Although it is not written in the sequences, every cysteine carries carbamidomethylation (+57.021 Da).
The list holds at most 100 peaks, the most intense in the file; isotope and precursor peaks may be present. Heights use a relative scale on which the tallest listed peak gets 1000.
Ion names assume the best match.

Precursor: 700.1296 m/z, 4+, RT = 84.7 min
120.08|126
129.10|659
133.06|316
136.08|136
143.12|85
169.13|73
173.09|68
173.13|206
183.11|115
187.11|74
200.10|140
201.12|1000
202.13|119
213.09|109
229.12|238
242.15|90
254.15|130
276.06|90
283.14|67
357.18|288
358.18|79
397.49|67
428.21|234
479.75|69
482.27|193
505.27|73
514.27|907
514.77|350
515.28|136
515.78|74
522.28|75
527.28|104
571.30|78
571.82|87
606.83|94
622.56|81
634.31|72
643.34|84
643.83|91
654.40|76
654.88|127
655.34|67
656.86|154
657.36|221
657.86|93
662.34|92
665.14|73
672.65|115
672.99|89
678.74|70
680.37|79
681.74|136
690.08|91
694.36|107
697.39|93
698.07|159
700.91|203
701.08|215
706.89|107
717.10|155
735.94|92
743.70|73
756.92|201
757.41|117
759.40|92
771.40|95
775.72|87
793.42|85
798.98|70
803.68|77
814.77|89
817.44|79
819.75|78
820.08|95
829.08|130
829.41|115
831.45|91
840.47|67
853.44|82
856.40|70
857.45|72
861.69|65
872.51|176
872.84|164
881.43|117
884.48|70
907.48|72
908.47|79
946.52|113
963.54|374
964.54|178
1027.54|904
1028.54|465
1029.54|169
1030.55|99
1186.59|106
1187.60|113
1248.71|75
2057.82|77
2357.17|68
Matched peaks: 201.12 (a2), 514.27 (y9 2+), 1027.54 (y9), 129.10 (y1-H2O), 1028.54 (y9 isotope), 963.54 (y9-CH4SO), 514.77 (y9 2+ isotope), 357.18 (b3), 229.12 (b2), 428.21 (b4), 657.36 (y12 2+ isotope), 756.92 (y14 2+), 482.27 (y9-CH4SO 2+), 964.54 (y9-CH4SO isotope), 1029.54 (y9 2nd isotope), 656.86 (y12 2+), 515.28 (y9 2+ 2nd isotope), 202.13 (a2 isotope), 1187.60 (b11 isotope), 1186.59 (b11), 527.28 (b5), 1030.55 (y9 3rd isotope), 697.39 (y13-H2O 2+), 657.86 (y12 2+ 2nd isotope), 643.34 (b12 2+), 853.44 (b8-H2O), 358.18 (int IPM(ox)), 1248.71 (y12-CH4SO), 515.78 (y9 2+ 3rd isotope), 505.27 (y9-H2O 2+), 907.48 (y17 2+)
Assignment: DIQAVESKLSDVTVTAIPM(ox)SGKNIHK (probable, 90%)
PTMs: oxidation on M19
Calculated mass: 2796.4691 Da
Mass error: +7.2 ppm
Matched intensity: 53%
Bond coverage: 9 of 25
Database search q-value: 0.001
Species: Trichoplusia ni
Precursor neutral mass: 2796.489 Da

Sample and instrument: The analysed material came from Trichoplusia ni. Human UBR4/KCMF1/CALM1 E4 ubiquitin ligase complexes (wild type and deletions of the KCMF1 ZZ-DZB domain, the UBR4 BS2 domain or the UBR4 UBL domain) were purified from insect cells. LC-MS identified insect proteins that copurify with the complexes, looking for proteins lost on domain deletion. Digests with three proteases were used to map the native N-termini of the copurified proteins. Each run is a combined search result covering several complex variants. Experimental condition: strain: High Five cells; material: purified recombinant human UBR4/KCMF1/CALM1 complex with copurified insect proteins; extract: HisTrap affinity and size-exclusion purification. Proteins were proteolysed with Asp-N. Peptides were fragmented with HCD and the spectra were recorded on Orbitrap Exploris 480.